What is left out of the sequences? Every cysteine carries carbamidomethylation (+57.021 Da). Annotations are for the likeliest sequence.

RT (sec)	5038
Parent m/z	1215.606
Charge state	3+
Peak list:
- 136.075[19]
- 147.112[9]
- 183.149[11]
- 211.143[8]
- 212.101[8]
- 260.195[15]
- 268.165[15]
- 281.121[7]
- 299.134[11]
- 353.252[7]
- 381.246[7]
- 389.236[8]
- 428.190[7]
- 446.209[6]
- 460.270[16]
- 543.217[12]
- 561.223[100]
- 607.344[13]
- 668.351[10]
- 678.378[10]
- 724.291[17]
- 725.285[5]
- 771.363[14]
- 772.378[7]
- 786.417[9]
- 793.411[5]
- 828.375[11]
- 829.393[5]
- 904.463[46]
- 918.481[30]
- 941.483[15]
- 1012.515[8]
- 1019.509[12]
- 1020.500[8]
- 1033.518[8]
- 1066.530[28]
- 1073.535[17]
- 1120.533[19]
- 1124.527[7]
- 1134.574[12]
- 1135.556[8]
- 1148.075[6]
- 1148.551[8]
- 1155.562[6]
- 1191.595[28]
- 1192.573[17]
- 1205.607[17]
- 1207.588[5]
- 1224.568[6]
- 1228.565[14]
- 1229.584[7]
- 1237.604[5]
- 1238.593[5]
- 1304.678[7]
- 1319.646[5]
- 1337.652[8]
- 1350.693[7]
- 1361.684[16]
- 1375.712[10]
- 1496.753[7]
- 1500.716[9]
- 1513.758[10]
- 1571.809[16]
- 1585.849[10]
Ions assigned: 147.112 -> y1 +K, 260.195 -> y2 +L, 389.236 -> y3 +E, 460.270 -> y4 +A, 607.344 -> y5 +F, 678.378 -> y6 +A, 904.463 -> y8 +PE, 1019.509 -> y9 +D, 1120.533 -> y10 +T, 1191.595 -> y11 +A, 1304.678 -> y12 +L, 1361.684 -> y13 +G, 1571.809 -> y15 +PL, 786.417 -> y15++, 1066.530 -> y21++, 1148.075 -> y22++ +Y, 1124.527 -> b12, 1237.604 -> b13 +L, 1350.693 -> b14 +L, 1513.758 -> b15 +Y, 1496.753 -> b15-NH3, 212.101 -> internal-PGG, 268.165 -> internal-GPL, 299.134 -> internal-PGGS, 381.246 -> internal-PLGL, 136.075 -> imm. Y
Likeliest peptide: VAGNGPLGE[Methyl]AEDLLYPGGSFDPLGLATDPEAFAELK 15% / VAGNGPLGEAE[Methyl]DLLYPGGSFDPLGLATDPEAFAELK 15% / none of these 70%
Too few site-determining ions to place the modification firmly.

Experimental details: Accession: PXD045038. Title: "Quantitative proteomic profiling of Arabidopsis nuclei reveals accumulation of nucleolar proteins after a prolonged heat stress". Species of origin: Arabidopsis thaliana. The sample: strain: Col-0; material: seedling nuclei; time: 15-day-old seedlings; medium: MS medium with 1% sucrose; extract: nuclear protein extract. The digest was prepared with trypsin. Acquisition was done on Q Exactive Plus.